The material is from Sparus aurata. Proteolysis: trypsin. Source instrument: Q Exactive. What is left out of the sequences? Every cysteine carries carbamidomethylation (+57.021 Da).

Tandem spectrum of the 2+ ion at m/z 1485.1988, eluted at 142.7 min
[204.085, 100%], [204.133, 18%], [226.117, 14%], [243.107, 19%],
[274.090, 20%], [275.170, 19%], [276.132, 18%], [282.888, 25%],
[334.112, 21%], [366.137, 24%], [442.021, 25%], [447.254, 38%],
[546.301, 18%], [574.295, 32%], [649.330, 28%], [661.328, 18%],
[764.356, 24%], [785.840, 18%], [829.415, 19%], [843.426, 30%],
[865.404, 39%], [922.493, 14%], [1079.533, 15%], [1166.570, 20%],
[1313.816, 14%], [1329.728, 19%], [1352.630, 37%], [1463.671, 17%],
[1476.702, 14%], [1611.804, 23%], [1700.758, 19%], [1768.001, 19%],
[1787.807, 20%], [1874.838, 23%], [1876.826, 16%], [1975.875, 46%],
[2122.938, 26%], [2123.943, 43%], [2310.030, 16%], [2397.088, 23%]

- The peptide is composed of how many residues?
  Its length is 29 residues.

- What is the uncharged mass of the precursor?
  Subtract 1.00728 from the m/z and multiply the result by 2: 2968.383 Da.

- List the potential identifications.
  * AFQNLSSVFTSSGYQGESTLTDAMTAAGK (near certain)

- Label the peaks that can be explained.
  [(204.133, "y2"), (243.107, "int. QN"), (275.170, "y3"), (276.132, "int. FQ"), (447.254, "y5"), (546.301, "a5"), (574.295, "b5"), (649.330, "y7"), (661.328, "b6"), (764.356, "y8"), (829.415, "b8-H2O"), (865.404, "y9"), (1079.533, "y11"), (1166.570, "y12"), (1352.630, "y14"), (1463.671, "y15-NH3"), (1700.758, "y17"), (1787.807, "y18"), (1874.838, "y19"), (1975.875, "y20"), (2122.938, "y21"), (2123.943, "y21 iso1")]

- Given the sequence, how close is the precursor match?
  The mass error is +2.4 ppm, as the calculated m/z is 1485.1953.